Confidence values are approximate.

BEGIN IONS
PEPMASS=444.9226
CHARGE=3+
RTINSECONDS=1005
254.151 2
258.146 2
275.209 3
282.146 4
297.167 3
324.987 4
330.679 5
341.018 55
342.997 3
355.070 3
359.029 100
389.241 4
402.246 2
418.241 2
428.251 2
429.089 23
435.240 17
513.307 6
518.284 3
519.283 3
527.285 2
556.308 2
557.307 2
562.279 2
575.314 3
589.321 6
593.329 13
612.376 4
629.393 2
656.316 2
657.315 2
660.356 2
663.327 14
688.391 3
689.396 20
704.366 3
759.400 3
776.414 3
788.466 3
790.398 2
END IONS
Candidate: ALKAEVQPTTFK
Confidence in the match: 90%
Runners-up: none found
Modifications: none | Calculated monoisotopic mass: 1331.7449 Da | Cleavages seen: 3 of 11 | Protein: SNF2/helicase domain protein (MXAN_5351, Q1D1H2) | Species: Myxococcus xanthus | Observed mass: 1331.746 Da
Ions assigned: 297.17 = y5 2+ | 513.31 = b5 | 575.31 = y5-H2O | 593.33 = y5 | 612.38 = b6 | 704.37 = y6-NH3

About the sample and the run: This sample is of Myxococcus xanthus DK 1622 origin. Recorded for this sample: strain: DK1622 background; material: cells. Protein digestion was performed with trypsin. Fragmentation: HCD; instrument: Orbitrap Exploris 480.